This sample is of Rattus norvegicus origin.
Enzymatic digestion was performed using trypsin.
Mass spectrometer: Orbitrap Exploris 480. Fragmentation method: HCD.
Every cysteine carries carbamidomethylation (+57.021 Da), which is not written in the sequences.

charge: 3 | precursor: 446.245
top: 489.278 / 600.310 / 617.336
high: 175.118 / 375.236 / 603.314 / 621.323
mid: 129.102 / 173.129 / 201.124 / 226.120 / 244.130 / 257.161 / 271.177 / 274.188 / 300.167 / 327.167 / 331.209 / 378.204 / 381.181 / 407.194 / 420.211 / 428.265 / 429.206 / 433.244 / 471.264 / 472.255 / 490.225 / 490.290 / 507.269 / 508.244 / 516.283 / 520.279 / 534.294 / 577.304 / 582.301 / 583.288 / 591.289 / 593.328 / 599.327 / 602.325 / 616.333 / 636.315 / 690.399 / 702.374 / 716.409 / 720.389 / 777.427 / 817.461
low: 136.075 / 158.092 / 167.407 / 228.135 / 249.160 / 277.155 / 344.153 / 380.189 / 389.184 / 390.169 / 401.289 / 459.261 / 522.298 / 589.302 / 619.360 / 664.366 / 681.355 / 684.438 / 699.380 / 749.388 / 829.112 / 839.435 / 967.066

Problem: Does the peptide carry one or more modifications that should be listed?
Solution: No modification to report.

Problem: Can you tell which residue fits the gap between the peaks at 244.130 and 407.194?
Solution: They sit 163.064 apart, and that matches tyrosine (Y) (residue mass 163.063).

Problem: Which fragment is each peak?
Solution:
imm Y 136.075
y1-NH3 158.092
TV-CO internal 173.129
y1 175.118
TV internal 201.124
b2-H2O 226.120
VQ internal 228.135
b2 244.130
YL-CO internal 249.160
y2-NH3 257.161
y2 274.188
YL internal 277.155
y5-H2O++ 300.167
y3 375.236
YLT internal 378.204
b3-H2O 389.184
b3-NH3 390.169
b3 407.194
y4-H2O 471.264
y4-NH3 472.255
y4 489.278
b4 520.279
a5 593.328
y5-H2O 599.327
y5-NH3 600.310
b5-H2O 603.314
y5 617.336
b5 621.323
y6-NH3 699.380
b6-H2O 702.374
y6 716.409
b6 720.389
y7 817.461

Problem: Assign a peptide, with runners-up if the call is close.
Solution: DKYLTVQNTVR - 0.99

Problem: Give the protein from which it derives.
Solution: Acyl-CoA thioesterase 9 (Acot9, F7ETS0), residues 101 to 111.

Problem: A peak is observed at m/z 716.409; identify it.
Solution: The identity of the m/z 716.409 peak is y6: the last 6 residues (VQNTVR), charge 1+.

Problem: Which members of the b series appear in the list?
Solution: b2, b3, b4, b5 and b6.